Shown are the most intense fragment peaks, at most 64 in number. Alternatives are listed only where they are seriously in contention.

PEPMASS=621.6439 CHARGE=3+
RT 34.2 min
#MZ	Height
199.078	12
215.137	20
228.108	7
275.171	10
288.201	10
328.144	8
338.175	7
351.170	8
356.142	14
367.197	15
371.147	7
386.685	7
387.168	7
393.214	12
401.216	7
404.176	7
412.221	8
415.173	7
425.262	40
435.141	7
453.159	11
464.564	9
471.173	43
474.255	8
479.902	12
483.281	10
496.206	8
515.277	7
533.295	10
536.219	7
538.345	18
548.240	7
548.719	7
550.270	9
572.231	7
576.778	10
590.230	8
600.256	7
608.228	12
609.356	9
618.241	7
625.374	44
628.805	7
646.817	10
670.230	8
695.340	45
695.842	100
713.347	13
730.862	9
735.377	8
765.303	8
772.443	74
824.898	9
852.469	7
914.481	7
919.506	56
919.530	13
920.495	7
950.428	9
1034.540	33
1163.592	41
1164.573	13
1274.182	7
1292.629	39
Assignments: 772.443 -> y6, 919.506 -> y7, 695.340 -> y11^2+, 625.374 -> y5, 471.173 -> int. PEED, 1163.592 -> y9, 425.262 -> y3, 1292.629 -> y10, 1034.540 -> y8, 215.137 -> b2, 538.345 -> y4, 356.142 -> int. PEE, 646.817 -> y10^2+, 288.201 -> y2, 730.862 -> y12^2+, 550.270 -> y14^3+, 824.898 -> y14^2+, 474.255 -> b5, 765.303 -> int. PEEDFF, 618.241 -> int. PEEDF
Possible peptides:
#1 TLTSAPEEDFFSIHIR, 0.99
Modified residues: none
Elemental formula: C84H127N21O27
Monoisotopic mass: 1861.9210 Da
Error: -6.0 ppm
Intensity explained: 53%
Bond coverage: 12 of 15
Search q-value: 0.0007
Protein: NADPH oxidase 2 (Cybb, Q61093)
Observed mass: 1861.910 Da

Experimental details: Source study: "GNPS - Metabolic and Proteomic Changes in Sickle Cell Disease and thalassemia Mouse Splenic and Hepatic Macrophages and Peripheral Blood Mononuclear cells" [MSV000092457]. Sample origin: Mus musculus. enzyme=trypsin. Acquired on timsTOF Pro 2.